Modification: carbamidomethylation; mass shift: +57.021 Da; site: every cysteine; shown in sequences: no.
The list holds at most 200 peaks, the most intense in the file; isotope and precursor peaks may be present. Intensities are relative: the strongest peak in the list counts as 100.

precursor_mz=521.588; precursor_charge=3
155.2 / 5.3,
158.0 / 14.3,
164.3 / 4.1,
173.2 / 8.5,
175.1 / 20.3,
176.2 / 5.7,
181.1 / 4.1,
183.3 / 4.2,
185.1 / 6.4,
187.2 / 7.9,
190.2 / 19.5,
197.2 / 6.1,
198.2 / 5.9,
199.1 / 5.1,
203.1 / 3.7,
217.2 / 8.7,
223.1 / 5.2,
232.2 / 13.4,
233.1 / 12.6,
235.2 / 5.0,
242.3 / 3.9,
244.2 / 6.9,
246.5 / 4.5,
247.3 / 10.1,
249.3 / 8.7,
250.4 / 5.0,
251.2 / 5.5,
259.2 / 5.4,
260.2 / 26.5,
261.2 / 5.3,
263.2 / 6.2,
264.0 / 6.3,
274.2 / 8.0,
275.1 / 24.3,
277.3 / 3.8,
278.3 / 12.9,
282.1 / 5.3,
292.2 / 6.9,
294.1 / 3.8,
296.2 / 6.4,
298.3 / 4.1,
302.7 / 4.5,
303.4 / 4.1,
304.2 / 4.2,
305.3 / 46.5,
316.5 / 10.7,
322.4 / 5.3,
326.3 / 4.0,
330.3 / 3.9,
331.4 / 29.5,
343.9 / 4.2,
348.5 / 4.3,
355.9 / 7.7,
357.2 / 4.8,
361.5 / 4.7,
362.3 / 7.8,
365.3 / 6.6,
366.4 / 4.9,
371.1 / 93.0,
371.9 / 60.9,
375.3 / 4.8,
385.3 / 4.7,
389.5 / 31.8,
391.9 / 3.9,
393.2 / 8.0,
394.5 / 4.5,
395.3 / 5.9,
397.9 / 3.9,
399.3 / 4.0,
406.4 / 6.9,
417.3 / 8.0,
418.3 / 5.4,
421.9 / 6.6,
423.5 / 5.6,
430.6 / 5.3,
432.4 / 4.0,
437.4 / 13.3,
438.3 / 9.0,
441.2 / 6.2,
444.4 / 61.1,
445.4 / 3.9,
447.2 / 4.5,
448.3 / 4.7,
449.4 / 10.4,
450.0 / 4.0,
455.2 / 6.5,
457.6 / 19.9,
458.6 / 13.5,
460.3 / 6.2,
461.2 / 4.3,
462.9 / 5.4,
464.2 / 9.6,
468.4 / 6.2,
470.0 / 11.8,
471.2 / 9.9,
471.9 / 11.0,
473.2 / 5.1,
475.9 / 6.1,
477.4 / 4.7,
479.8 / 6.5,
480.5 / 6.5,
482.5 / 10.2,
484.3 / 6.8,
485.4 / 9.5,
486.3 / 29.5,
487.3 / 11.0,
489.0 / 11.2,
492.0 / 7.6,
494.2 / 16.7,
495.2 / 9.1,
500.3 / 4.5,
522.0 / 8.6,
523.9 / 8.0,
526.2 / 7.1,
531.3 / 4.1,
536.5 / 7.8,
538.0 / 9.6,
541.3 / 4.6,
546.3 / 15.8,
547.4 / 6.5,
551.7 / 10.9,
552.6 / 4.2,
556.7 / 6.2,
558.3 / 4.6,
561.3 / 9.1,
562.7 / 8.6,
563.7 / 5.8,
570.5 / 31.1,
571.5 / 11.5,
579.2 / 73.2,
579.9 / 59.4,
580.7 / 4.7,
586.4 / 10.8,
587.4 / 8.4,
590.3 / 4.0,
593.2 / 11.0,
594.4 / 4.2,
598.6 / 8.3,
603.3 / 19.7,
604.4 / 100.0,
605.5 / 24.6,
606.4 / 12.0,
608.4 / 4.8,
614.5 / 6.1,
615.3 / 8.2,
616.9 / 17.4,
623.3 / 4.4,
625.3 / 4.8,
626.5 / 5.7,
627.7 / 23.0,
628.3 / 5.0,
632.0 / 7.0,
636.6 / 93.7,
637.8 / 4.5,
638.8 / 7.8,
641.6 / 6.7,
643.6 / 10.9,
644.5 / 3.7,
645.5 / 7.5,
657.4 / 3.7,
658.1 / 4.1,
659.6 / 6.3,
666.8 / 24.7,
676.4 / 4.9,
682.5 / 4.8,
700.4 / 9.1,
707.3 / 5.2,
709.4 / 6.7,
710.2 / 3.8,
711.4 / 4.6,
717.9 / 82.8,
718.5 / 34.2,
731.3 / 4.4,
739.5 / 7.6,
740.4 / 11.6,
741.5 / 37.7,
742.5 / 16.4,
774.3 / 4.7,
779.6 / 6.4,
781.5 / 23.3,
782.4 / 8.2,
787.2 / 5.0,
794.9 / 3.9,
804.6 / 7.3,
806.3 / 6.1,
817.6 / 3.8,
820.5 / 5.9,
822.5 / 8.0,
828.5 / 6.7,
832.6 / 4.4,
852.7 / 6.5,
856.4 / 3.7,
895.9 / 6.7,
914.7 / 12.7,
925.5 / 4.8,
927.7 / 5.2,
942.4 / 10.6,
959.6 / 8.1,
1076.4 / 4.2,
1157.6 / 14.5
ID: KYNPTW(diox)HCIVGR
P(correct): 0.90
Other contenders: none close
Theoretical neutral mass: 1561.7460 Da
Bond coverage: 8 of 11
What each peak is: 175.1: y1, 232.2: y2, 292.2: b2, 331.4: y3, 371.1: y6++, 406.4: b3, 444.4: y4, 445.4: y4 13C, 485.4: b4-H2O, 570.5: y9-H2O++, 579.2: y9++, 586.4: b5-H2O or y5-H2O, 604.4: y5 or b5, 616.9: b9++, 636.6: y10++, 717.9: y11++, 741.5: y6, 742.5: y6 13C, 822.5: b6, 959.6: y7 or b7, 1157.6: y9

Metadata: The biological source of the sample is Sus scrofa domesticus. The sample: strain: Pietrain; material: ejaculated spermatozoa; health: mature fertile; fraction: gel band 19; extract: SDS extraction, SDS-PAGE in-gel tryptic digest. The digesting enzyme was trypsin. Fragmentation was carried out by CID, with LTQ Orbitrap Velos as the instrument. Expect fragment mass errors of up to 0.5 m/z.